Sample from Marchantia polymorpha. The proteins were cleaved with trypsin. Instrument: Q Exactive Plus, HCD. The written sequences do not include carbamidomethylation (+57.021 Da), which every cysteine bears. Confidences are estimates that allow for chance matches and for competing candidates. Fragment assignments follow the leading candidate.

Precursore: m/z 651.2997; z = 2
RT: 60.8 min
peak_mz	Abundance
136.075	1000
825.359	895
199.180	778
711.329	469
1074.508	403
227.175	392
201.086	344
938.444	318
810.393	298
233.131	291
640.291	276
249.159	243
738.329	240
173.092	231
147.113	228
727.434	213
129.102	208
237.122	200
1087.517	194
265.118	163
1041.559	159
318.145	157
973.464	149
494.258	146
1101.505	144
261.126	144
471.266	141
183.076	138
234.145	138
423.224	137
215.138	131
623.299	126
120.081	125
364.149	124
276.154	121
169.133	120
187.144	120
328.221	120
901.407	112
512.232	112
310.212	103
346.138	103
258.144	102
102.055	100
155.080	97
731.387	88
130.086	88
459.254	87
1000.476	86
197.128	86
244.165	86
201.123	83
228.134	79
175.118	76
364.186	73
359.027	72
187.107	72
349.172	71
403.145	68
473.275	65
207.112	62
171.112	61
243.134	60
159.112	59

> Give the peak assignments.
102.06 a1; 120.08 imm(F); 129.10 y1-H2O; 130.09 y1-NH3; 136.08 imm(Y); 147.11 y1; 173.09 a2; 183.08 b2-H2O; 201.09 b2; 258.14 y2-H2O; 276.15 y2; 346.14 b3-H2O; 364.15 b3; 364.19 YLS internal; 403.15 SDEA internal; 423.22 y3; 494.26 y4; 623.30 y5; 738.33 y6; 825.36 y7; 938.44 y8; 1101.51 y9

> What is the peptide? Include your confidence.
EAYLSDEAFEK
Confidence: near certain, 99%

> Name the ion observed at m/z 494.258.
Identity of m/z 494.258: y4 - the last 4 residues (AFEK), charge 1+.

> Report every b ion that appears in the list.
b2 and b3.